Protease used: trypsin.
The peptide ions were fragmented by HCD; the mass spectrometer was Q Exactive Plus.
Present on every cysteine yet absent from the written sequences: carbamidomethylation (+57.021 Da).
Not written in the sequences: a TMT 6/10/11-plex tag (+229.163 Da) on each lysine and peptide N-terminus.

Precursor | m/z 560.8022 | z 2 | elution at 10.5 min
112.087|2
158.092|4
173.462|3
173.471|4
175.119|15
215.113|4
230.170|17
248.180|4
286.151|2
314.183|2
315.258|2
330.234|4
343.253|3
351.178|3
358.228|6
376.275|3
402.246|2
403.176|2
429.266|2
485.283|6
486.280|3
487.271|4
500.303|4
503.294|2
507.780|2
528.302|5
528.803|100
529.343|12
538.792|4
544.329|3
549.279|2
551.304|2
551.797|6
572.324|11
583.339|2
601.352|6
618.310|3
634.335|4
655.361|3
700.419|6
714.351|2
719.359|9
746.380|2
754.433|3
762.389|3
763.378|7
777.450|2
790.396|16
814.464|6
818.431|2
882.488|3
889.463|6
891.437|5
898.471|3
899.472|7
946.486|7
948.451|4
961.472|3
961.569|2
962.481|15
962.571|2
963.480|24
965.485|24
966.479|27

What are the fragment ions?
y1 (175.119) | y4 (402.246) | y5 (503.294) | y6 (634.335) | y7 (763.378) | b1 (358.228) | b2 (487.271) | b3 (618.310) | b4 (719.359) | b5 (790.396) | b6 (889.463) | b7 (946.486) | y1-NH3 (158.092) | y2-NH3 (215.113) | y3-NH3 (314.183) | y5-H2O (485.283) | a1 (330.234) | prec-H2O++ (551.797) | immonium R-NH3 (112.087) | tag ion (230.170)

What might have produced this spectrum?
QEMTAVGR - 0.99